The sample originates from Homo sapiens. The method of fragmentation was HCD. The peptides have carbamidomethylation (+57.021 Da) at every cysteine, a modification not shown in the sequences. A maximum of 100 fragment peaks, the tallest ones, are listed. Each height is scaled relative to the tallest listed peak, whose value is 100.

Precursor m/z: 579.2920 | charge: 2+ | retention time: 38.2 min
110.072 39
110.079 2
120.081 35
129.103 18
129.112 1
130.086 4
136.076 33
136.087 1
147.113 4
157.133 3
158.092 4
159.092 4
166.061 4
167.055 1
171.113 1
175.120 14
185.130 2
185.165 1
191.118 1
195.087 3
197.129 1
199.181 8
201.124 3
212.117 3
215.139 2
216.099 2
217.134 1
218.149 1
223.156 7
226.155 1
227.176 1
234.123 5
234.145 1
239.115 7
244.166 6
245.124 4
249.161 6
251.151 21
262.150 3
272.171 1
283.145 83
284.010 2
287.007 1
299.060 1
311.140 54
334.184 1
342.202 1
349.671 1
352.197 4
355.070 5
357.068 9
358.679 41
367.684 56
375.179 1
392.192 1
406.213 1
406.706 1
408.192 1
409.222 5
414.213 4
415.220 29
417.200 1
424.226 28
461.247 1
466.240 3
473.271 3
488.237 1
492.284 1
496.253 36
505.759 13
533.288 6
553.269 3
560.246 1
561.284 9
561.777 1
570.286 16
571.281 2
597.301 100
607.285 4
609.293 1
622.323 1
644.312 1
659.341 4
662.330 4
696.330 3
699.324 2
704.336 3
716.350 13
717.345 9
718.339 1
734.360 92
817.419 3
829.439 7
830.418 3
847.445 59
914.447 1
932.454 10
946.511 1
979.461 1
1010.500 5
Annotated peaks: y1 175.120, y2 262.150, y3 409.222, y4 496.253, y5 597.301, y6 734.360, y6^2 367.684, y7 847.445, y8 1010.500, y8^2 505.759, b2 311.140, b3 424.226, b4 561.284, b5 662.330, y1-17 158.092, y2-17 245.124, y3-17 392.192, y6-18 716.350, y6-18^2 358.679, y7-18 829.439, y7-17 830.418, y7-18^2 415.220, b3-18 406.213, a2 283.145, a4 533.288, precursor-18^2 570.286, int. LH-28 223.156, int. HT 239.115, int. LH 251.151, int. LHT 352.197, int. YLH 414.213, immonium H 110.072, immonium F 120.081, immonium Y 136.076
Putative peptide: FYLHTSFSR (firm, 99%)
Molecular formula: C55H76N14O14
Calculated mass: 1156.5665 Da
Share of listed intensity explained: 82%
Backbone bonds with an ion: 8 of 8
Taxon: Homo sapiens
Precursor neutral mass: 1156.569 Da